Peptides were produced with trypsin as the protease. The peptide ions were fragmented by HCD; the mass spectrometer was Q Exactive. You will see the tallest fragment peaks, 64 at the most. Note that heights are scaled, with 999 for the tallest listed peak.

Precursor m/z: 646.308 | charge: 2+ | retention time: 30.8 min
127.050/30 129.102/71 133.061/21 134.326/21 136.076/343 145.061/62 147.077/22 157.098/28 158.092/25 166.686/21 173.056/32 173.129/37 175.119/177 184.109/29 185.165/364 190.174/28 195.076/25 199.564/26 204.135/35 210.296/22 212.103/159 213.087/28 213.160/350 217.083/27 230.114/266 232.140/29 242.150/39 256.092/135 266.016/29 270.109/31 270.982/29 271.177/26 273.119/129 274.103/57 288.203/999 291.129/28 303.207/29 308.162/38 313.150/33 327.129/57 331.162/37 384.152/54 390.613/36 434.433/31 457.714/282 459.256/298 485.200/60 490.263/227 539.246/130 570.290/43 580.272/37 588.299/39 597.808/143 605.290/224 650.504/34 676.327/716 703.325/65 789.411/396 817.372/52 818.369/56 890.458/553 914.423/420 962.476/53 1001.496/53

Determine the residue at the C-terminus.
The residue is arginine (R).

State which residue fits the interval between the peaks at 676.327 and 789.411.
The separation is 113.084, consistent with leucine or isoleucine (L/I) at residue mass 113.084.

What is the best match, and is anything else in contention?
  GDTQTIADSDIR: 0.99

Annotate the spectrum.
a2 = 145.061; y1-NH3 = 158.092; b2 = 173.056; y1 = 175.119; int(TQ-H2O) = 212.103; int(DT) = 217.083; int(TQ) = 230.114; b3-H2O = 256.092; y2-NH3 = 271.177; b3 = 274.103; y2 = 288.203; int(TQT-H2O) = 313.150; int(TQT) = 331.162; b4-H2O = 384.152; b5-H2O = 485.200; y4 = 490.263; y5 = 605.290; y6 = 676.327; y7 = 789.411; y8 = 890.458; y9-NH3 = 1001.496

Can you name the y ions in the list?
y1, y2, y4, y5, y6, y7 and y8.

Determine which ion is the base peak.
You are looking at y2 at m/z 288.203, which corresponds to the last 2 residues (IR), charge 1+.